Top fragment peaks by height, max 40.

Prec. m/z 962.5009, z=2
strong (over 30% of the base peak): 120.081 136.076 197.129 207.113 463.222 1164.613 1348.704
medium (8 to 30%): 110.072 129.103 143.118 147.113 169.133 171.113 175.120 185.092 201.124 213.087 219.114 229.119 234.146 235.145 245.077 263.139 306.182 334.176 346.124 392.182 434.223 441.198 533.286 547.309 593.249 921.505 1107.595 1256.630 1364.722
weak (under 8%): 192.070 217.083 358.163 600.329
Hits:
1. IDETTSLGSVFNILAESK | very high, 99%
Molecular formula: C84H138N20O31
Calculated monoisotopic mass: 1922.9837 Da
Precursor mass error: +1.8 ppm
Cleavages seen: 10 of 17
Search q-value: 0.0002
Source protein: Flagellar biosynthesis protein FlhF (flhF, Q01960)
Residues: 319-336
Precursor neutral mass: 1922.987 Da
Order not shown by the fragments: I1-D2, S6-L7, S9-V10, F11-I13, A15-E16
Ion assignments: 147.113 y1; 234.146 y2; 434.223 y4; 547.309 y5; 921.505 y8; 1107.595 y10; 1164.613 y11; 1364.722 y13; 229.119 b2; 358.163 b3; 129.103 y1-H2O; 441.198 b4-H2O; 201.124 a2; 334.176 internal-SVF; 346.124 internal-DET; 120.081 imm F

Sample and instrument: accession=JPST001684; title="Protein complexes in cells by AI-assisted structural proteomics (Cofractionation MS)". Taxonomy: Bacillus subtilis subsp. subtilis str. 168. Sample conditions: strain: 168. The peptides result from digestion with trypsin. The mass spectrometer used for acquisition was Q Exactive.